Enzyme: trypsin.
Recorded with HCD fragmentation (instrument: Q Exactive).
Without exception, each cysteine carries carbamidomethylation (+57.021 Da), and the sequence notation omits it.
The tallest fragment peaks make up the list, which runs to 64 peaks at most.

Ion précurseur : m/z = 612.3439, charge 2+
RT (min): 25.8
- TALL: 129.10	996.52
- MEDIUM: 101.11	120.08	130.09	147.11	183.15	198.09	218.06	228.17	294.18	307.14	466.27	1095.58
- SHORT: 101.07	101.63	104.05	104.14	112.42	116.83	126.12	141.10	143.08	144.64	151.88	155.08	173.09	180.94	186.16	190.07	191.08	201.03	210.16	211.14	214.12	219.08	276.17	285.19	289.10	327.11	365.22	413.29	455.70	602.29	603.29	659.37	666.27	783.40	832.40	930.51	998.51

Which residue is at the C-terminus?
K (lysine).

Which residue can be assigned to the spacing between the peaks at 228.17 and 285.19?
Between the peaks lies a gap of 57.02, matching glycine (G), for which the residue mass is 57.02.

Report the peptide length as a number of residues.
Peptide length = 12 residues.

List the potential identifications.
KVGGVMSVTAFK
Probability correct: 0.99

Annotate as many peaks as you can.
101.11: a1 | 104.05: imm. M | 120.08: imm. F | 129.10: y1-H2O | 130.09: y1-NH3 | 147.11: y1 | 210.16: b2-H2O | 211.14: b2-NH3 | 214.12: int. VGG | 228.17: b2 | 276.17: y2-H2O | 285.19: b3 | 294.18: y2 | 365.22: y3 | 466.27: y4 | 783.40: y7 | 930.51: b10 | 996.52: y10 | 1095.58: y11

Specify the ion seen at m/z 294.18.
Peak m/z 294.18 -> y2: the last 2 residues (FK), charge 1+.